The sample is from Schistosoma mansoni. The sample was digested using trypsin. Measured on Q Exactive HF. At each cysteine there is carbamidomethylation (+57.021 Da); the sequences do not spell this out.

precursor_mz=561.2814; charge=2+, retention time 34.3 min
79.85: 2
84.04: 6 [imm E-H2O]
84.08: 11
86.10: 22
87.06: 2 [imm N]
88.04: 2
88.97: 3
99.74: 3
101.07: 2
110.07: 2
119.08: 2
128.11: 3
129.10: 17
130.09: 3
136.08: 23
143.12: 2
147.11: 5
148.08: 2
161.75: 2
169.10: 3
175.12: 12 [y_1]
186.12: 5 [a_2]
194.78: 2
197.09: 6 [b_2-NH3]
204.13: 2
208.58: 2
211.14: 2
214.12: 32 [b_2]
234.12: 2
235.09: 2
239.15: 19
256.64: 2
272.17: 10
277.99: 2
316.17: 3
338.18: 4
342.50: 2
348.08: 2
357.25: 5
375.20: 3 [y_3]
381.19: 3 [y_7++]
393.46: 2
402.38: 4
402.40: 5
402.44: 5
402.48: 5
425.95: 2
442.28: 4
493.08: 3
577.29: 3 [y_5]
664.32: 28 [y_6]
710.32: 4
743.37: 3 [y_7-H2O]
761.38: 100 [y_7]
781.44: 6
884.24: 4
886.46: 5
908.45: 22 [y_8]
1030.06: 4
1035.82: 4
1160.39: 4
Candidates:
#1 VNFPSTTAER	0.99
Mods: none
Theoretical neutral mass: 1120.5513 Da
Error: -2.7 ppm
Share of listed intensity explained: 50%
Cleavages seen: 6 of 9
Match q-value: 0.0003
Protein's organism: Schistosoma mansoni
Observed mass: 1120.548 Da
Residues whose order the peaks leave open: V1-N2, A8-E9